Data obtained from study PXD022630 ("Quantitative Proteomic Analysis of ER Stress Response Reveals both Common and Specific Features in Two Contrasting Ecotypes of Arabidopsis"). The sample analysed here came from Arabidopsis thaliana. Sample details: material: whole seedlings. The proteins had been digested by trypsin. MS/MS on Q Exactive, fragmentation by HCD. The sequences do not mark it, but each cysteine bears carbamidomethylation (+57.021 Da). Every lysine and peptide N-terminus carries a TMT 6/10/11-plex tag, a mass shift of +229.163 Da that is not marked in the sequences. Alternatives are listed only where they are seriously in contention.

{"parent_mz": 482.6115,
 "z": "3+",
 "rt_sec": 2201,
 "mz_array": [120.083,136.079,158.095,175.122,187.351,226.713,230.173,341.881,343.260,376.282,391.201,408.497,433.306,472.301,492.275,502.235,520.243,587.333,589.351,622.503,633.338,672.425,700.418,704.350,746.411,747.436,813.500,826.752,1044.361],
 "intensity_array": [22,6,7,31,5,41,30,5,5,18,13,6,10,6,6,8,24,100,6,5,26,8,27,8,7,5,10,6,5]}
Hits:
1. LEDILLETDR, 99%
Modifications: only the fixed ones
Molecular formula: C60[13C]4H109N14[15N]O22
Calculated monoisotopic mass: 1444.7976 Da
Error: +10.4 ppm
Cleavages seen: 8 of 9
From protein: Probable methyltransferase PMT14 (At4g18030, Q94EJ6)
Position in protein: 540-549
Measured neutral mass: 1444.813 Da
Peak identities:
587.333 → b3
175.122 → y1
230.173 → whole tag
700.418 → b4
633.338 → y5
520.243 → y4
391.201 → y3
813.500 → b5
502.235 → y4-H2O
672.425 → a4
746.411 → y6
158.095 → y1-NH3
472.301 → b2
343.260 → b1